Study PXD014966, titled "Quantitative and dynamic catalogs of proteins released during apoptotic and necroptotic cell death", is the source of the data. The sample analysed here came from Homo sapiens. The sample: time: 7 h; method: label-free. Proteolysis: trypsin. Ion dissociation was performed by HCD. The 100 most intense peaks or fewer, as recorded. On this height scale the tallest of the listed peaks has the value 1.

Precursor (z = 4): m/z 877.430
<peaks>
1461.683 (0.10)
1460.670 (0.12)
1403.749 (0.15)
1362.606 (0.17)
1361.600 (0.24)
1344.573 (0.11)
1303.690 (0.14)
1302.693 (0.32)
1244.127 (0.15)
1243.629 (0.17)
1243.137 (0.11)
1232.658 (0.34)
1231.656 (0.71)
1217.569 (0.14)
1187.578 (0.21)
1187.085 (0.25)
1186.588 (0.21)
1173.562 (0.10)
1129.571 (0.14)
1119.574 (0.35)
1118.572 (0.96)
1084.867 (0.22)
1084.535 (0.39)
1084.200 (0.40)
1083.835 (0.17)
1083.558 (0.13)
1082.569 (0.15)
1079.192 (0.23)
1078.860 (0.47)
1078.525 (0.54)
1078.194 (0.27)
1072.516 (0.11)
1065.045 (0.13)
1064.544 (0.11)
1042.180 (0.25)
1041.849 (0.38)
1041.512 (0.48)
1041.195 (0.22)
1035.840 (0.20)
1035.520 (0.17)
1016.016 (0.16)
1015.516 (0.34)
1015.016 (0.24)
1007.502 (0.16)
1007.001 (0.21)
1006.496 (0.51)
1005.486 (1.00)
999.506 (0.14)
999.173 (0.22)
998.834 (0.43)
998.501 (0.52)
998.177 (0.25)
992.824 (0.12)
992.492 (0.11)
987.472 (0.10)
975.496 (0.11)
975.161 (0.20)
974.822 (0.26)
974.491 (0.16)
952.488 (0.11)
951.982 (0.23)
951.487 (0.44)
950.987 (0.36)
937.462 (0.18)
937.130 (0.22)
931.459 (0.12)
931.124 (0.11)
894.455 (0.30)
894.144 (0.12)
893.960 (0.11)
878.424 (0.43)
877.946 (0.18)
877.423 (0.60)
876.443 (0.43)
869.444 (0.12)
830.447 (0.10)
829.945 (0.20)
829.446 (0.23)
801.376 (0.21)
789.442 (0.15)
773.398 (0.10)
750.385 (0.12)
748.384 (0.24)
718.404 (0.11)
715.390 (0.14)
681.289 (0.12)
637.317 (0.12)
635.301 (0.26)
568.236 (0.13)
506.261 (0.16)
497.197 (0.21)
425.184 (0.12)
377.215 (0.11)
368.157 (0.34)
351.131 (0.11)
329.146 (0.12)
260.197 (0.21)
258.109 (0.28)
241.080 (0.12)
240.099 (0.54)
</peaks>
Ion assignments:
260.20  y2 +LK
718.40  y6
789.44  y7 +A
715.39  y12²⁺
829.45  y14²⁺ +ID
893.96  y15²⁺ +E
950.99  y16²⁺ +N
1015.02  y17²⁺ +Q
1064.54  y18²⁺ +V
1186.59  y20²⁺ +DE
1243.14  y21²⁺ +I
974.49  y24³⁺ +IEH(+57.02)
998.18  y25³⁺ +A
1041.20  y26³⁺ +E
258.11  b2 +EQ
240.10  b2-H2O
241.08  b2-NH3
368.16  b3-H2O
497.20  b4-H2O
568.24  b5-H2O
1361.60  b11-H2O
681.29  b11-H2O²⁺
1460.67  b12-H2O
329.15  internal QEA
829.95  y14²⁺ 13C
830.45  y14²⁺ 13C2
951.49  y16²⁺ 13C
951.98  y16²⁺ 13C2
952.49  y16²⁺ 13C3
974.82  y24³⁺ 13C
975.16  y24³⁺ 13C2
975.50  y24³⁺ 13C3
1015.52  y17²⁺ 13C
1016.02  y17²⁺ 13C2
1065.05  y18²⁺ 13C
1187.09  y20²⁺ 13C
1187.58  y20²⁺ 13C2
1243.63  y21²⁺ 13C
1244.13  y21²⁺ 13C2
1362.61  b11-H2O 13C
1461.68  b12-H2O 13C
Best hit: EQQEAIEH(+57.02)IDEVQNEIDRLNEQASEEILK
Estimated confidence: 80%
Other possibilities: EQQEAIE(+57.02)HIDEVQNEIDRLNEQASEEILK (prob. 10%)
The site of the modification is ambiguous.
Precursor neutral mass: 3505.691 Da